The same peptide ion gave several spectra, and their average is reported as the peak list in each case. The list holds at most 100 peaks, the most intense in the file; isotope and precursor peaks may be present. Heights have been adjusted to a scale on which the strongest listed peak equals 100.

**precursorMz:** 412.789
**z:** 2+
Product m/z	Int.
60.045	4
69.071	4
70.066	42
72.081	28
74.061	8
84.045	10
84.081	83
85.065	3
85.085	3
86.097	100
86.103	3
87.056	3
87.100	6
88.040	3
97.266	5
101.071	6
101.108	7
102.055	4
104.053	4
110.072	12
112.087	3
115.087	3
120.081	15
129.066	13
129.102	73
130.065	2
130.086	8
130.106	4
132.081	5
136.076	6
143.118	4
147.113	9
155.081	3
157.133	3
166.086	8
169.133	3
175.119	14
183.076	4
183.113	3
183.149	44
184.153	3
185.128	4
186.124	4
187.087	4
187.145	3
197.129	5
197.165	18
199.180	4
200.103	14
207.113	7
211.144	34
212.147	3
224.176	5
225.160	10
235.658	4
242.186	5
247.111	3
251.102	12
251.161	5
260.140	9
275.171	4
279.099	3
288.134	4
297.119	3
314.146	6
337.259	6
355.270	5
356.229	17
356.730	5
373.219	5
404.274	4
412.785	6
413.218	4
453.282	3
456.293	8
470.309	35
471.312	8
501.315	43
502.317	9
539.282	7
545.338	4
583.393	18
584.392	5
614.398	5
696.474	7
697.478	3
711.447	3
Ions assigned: L/I immonium (86.097), K-NH3 immonium (84.081), P immonium (70.066), y4 (470.309), V immonium (72.081), y5 (583.393), y3-NH3 (356.229), y1 (175.119), b2-NH3 (225.160), y4+i (471.312), y6 (696.474), a1 (101.108), L/I immonium+i (87.100), b3-H2O (337.259), precursor^2 (412.785), b2-H2O (224.176), b3 (355.270), b2 (242.186), y5+i (584.392), precursor-NH3^2 (404.274), y4^2 (235.658), K-NH3 immonium+i (85.085), y4-NH3 (453.282), y6+i (697.478), R-NH3 immonium (112.087)
Best candidate: KLLPVVR
Probability correct: 0.98
Alternatives: none
Mods: none
Explained intensity: 45%
Bonds covered: 4 of 6
Protein match: UPF0229 protein YeaH (yeaH, P76235)
Position in protein: 364-370
Residues whose order the peaks leave open: P4-V6

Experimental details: The sample is from Escherichia coli. Fragmented by HCD.